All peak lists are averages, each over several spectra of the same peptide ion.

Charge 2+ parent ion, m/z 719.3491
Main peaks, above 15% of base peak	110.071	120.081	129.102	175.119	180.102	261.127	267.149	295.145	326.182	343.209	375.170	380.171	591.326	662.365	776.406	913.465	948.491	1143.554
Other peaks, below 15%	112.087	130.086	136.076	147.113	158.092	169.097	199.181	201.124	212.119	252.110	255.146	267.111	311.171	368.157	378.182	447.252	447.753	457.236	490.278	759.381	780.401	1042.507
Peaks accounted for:
120.081  immonium F
110.071  immonium H
175.119  y1
776.406  y7
267.149  a2
662.365  y6
326.182  y3-NH3
913.465  y8
343.209  y3
295.145  b2
1143.554  y10
591.326  y5
457.236  y8²⁺
252.110  int(HN)
490.278  y4
1042.507  y9
267.111  int(EH)
378.182  b3-H2O
158.092  y1-NH3
169.097  int(PA)
759.381  y7-NH3
368.157  int(TEH)
112.087  immonium R-NH3
Best candidate: FFTEHNATFPAR, 99%
Modifications: none
Theoretical neutral mass: 1436.6837 Da
Intensity explained: 71%
Cleavages seen: 9 of 11
Protein: 2-iminobutanoate/2-iminopropanoate deaminase (ridA, P0AF93)
Location: 94-105

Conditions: The origin of the sample is Escherichia coli. The data were collected using HCD fragmentation.